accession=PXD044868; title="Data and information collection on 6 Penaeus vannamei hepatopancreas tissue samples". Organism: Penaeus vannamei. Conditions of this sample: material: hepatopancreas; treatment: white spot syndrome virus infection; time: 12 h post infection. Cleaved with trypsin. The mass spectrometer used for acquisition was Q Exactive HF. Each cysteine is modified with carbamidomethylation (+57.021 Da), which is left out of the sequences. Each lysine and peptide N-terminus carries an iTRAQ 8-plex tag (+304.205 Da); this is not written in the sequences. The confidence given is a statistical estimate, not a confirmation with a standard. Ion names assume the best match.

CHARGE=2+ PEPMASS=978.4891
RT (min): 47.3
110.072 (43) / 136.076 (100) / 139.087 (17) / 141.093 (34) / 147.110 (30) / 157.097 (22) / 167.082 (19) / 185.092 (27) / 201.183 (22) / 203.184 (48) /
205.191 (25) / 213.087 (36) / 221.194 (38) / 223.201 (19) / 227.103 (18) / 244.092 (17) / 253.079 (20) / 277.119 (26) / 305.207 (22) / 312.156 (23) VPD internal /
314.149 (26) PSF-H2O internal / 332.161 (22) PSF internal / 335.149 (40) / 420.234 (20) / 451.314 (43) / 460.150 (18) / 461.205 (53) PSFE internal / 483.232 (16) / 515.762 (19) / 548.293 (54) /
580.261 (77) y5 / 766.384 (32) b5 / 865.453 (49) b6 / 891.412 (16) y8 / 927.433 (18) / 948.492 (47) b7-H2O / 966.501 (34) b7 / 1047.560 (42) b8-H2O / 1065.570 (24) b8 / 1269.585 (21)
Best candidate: SSESAVTVPDVPSFET, probable
Chemical formula: C78[13C]7H134N19[15N]O32; Theoretical neutral mass: 1954.9678 Da; Precursor mass error: -2.1 ppm; Intensity explained: 35%; Bond coverage: 5 of 15; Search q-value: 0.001; Measured neutral mass: 1954.964 Da; Stretches of unproven order: S1-A5, P9-V11, P12-T16